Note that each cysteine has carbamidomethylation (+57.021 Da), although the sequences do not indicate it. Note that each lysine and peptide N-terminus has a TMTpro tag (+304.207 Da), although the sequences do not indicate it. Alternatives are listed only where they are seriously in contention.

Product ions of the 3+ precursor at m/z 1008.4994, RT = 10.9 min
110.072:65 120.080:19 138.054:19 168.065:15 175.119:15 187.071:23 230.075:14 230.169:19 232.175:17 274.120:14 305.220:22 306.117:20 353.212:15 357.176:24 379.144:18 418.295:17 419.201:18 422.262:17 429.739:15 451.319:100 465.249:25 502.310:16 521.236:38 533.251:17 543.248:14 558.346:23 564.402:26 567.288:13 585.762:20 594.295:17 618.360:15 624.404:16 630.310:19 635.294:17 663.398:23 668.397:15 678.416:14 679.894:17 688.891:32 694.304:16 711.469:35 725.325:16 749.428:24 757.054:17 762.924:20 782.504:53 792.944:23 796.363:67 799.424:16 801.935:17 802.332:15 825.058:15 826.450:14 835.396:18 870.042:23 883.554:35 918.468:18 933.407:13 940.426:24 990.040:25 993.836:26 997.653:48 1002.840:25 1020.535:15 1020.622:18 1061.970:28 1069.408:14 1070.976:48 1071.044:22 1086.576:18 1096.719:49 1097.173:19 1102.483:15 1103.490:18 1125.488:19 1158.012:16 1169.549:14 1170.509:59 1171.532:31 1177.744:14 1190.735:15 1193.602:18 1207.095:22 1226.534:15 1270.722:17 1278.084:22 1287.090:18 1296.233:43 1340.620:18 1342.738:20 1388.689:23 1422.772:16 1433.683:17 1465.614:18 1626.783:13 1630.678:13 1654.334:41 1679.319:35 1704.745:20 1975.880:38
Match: CEMASTGEVACFGEGIHTAFLK
Reliability: 99%
Mods: only the fixed ones | Elemental formula: C119[13C]14H209N29[15N]4O40S3 | From protein: Carbamoyl-phosphate synthase [ammonia], mitochondrial (CPS1, P31327) | Location: 1327-1348 | Taxon: Homo sapiens | Residues the ladder does not order: G7-E8, V9-A10, C11-F12, G15-I16
Fragment ions: 110.07 -> immonium H | 120.08 -> immonium F | 357.18 -> internal-GEVA | 379.14 -> internal-ACF | 451.32 -> y1 | 465.25 -> b1 | 558.35 -> y7-18^2+ | 564.40 -> y2 | 594.30 -> b2 | 679.89 -> y10-18^2+ | 688.89 -> y10^2+ | 711.47 -> y3 | 725.33 -> b3 | 782.50 -> y4 | 796.36 -> b4 | 883.55 -> y5 | 1002.84 -> precursor-17^3+ | 1020.54 -> y16^2+ | 1020.62 -> y6 | 1061.97 -> b17-18^2+ | 1070.98 -> b17^2+ | 1071.04 -> y17^2+ | 1170.51 -> b8 | 1190.74 -> y8 | 1207.10 -> y20-17^2+ | 1278.08 -> b21-18^2+ | 1287.09 -> b21^2+ | 1340.62 -> b10 | 1704.75 -> b13

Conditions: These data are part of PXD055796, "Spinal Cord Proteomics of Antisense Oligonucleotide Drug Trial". Species sampled: Homo sapiens. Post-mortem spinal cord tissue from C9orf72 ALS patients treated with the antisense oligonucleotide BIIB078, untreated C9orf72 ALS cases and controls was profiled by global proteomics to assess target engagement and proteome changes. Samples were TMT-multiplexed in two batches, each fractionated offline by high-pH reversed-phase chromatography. Sample details: run type: fraction series; material: spinal cord tissue; extract: high-pH reversed-phase peptide fraction; fraction: 87. Enzymatic digestion was performed using trypsin. The measurements used Orbitrap Astral as the mass spectrometer and HCD for fragmentation.